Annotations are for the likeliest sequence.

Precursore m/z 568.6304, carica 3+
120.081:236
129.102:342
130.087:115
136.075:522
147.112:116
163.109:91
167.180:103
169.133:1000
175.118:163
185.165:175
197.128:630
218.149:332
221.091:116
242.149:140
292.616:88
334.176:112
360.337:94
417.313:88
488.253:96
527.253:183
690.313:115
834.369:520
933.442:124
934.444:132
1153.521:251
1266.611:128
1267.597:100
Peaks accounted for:
  129.10 y1-H2O+
  130.09 y1-NH3+
  136.08 imm. Y
  147.11 y1+
  169.13 int. PV-CO
  197.13 int. PV
  218.15 y2+
  221.09 int. GY
  242.15 b3+
  334.18 int. IGY
  527.25 y5+
  690.31 y6+
  834.37 y8+
  933.44 y9+
  934.44 y9+ iso1
  1153.52 y11+
  1266.61 y12+
Sequences that fit:
1) AGIPVIGYVGSYHGDAK 0.99
Monoisotopic mass: 1702.8679 Da; Explained intensity: 80%; Backbone bonds with an ion: 9 of 16; Protein: HAD superfamily hydrolase (ASPBRDRAFT_78135, A0A1L9U8F8); Protein positions: 195-211; Protein's organism: Aspergillus brasiliensis; Neutral mass: 1702.869 Da; Order not fixed by the main ion series: A1-I3, P4-V5, G7-Y8, G10-S11, H13-D15

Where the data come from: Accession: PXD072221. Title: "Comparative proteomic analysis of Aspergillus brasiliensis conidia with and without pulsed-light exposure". Species sampled: Aspergillus brasiliensis CBS 101740. The sample: strain: CBS 101740; material: conidia; treatment: pulsed light; dose: 1.24 J/cm2. Digestion protease: trypsin. Mass spectrometer used: Q Exactive HF.